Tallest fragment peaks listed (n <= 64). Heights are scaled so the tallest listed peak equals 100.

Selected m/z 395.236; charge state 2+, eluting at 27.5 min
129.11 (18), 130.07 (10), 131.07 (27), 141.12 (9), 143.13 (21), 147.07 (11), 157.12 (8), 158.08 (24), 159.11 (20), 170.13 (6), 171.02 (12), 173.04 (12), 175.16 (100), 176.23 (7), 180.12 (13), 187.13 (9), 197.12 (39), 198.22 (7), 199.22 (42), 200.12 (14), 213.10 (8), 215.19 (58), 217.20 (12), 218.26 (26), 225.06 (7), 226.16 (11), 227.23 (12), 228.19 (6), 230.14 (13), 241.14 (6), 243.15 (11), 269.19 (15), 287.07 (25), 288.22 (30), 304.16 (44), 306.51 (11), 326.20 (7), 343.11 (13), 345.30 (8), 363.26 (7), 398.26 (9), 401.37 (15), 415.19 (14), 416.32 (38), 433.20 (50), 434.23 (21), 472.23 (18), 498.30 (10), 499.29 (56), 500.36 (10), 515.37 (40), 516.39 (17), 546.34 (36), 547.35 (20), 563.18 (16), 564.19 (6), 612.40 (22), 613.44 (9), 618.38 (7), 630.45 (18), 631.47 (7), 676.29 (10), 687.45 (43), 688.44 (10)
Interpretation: ILM(ox)AAVR (firm)
Mods: oxidation on M3 | Formula: C34H64N10O9S | Calculated mass: 788.4578 Da | Share of listed intensity explained: 20% | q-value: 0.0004 | Protein's organism: Mycolicibacterium smegmatis | Measured neutral mass: 788.457 Da
Identified fragments:
y1-H2O	157.12
y1	175.16
a2	199.22
b2	227.23
y3	345.30
y4	416.32
b5-H2O	498.30
y5	563.18
y5 M+1	564.19
y6	676.29

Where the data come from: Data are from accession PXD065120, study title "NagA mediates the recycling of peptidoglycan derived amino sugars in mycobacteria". The sample under study is from Mycolicibacterium smegmatis. Sample conditions: material: whole cells; medium: Middlebrook 7H9; time: mid-exponential phase (OD600 0.8); genotype: wild type. Proteolytic enzyme: trypsin. Analysis was carried out on Orbitrap Fusion. Fragment tolerance: 0.5 m/z.